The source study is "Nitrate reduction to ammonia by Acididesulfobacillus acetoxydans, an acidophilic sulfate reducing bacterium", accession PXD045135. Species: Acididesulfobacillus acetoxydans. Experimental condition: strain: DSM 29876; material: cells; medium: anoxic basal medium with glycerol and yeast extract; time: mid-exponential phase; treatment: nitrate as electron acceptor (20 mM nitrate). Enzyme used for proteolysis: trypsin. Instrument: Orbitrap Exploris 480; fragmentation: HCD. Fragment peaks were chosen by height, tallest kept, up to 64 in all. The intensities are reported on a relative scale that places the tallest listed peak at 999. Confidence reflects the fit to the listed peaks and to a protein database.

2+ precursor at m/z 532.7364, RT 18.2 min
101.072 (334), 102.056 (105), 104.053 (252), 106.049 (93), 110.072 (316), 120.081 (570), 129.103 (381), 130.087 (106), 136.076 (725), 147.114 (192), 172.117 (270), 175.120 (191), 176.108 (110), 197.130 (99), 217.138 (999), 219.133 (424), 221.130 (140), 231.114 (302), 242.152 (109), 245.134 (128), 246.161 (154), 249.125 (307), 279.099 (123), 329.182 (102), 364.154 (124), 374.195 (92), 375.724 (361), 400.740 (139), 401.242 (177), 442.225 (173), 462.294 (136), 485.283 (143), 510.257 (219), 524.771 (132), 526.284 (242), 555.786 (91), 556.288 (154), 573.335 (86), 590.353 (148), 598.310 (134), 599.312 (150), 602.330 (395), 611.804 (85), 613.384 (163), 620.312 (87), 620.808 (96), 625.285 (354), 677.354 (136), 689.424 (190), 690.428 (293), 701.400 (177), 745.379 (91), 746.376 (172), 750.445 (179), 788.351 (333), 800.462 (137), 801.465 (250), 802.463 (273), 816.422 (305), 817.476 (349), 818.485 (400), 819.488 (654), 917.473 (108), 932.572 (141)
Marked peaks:
mz,ion
102.056,a1
120.081,F immonium
129.103,y1-H2O
130.087,y1-NH3
136.076,Y immonium
147.114,y1
249.125,a2
329.182,y3-H2O
510.257,y4
625.285,y5
788.351,y6
Candidate sequences:
1) EFYDYEAK (very strong, 98%)
PTMs: none | Theoretical neutral mass: 1063.4498 Da | Mass error: +7.9 ppm | Share of listed intensity explained: 23% | Cleavages seen: 4 of 7 | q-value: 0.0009 | Source protein: D-alanine--D-alanine ligase (ddl, A0A8S0VXI6) | Position in protein: 261-268 | Measured neutral mass: 1063.458 Da | Order not fixed by the main ion series: E1-F2, Y5-A7